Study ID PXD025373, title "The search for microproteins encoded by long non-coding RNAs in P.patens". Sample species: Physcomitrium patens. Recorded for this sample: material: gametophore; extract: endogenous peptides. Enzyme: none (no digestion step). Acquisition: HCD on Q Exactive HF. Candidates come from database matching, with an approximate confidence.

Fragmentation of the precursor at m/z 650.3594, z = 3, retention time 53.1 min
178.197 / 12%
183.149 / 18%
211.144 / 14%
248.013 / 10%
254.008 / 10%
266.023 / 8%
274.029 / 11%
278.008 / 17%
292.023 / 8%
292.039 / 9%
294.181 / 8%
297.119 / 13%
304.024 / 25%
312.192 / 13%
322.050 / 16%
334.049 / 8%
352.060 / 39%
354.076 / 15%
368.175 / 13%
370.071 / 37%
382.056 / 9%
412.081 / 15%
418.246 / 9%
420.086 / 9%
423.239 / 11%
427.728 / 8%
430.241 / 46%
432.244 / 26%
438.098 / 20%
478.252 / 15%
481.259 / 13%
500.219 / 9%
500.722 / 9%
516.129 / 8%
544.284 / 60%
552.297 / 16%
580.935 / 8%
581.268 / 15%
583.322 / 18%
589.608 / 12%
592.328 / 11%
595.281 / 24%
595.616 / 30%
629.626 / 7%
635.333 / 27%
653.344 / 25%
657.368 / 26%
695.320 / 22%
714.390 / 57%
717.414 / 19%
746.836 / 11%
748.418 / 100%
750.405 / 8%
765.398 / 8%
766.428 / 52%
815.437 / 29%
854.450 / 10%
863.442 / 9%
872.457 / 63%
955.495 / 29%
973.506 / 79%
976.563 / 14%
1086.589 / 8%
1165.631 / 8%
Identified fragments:
y4	430.241
y5 +N	544.284
y6 +I	657.368
y7 +G	714.390
y8 +T	815.437
y9 +G	872.457
y10 +T	973.506
y11 +I	1086.589
y12++ +P	592.328
b3 +MVH	368.175
b4 +L	481.259
b5 +A	552.297
b6 +T	653.344
b7 +I	766.428
b8++ +P	432.244
b9 +I	976.563
y9-H2O	854.450
y9-H2O++	427.728
y10-H2O	955.495
y10-H2O++	478.252
y12-H2O	1165.631
y12-H2O++	583.322
b6-H2O	635.333
b7-H2O	748.418
b8-H2O++	423.239
internal IP-CO	183.149
internal IP	211.144
internal TIP-H2O	294.181
internal TIP	312.192
First choice: MVHLATIPITGTGINPARS
Chance of being right: 99%
Precursor error: -0.0 ppm | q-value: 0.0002 | Observed mass: 1948.056 Da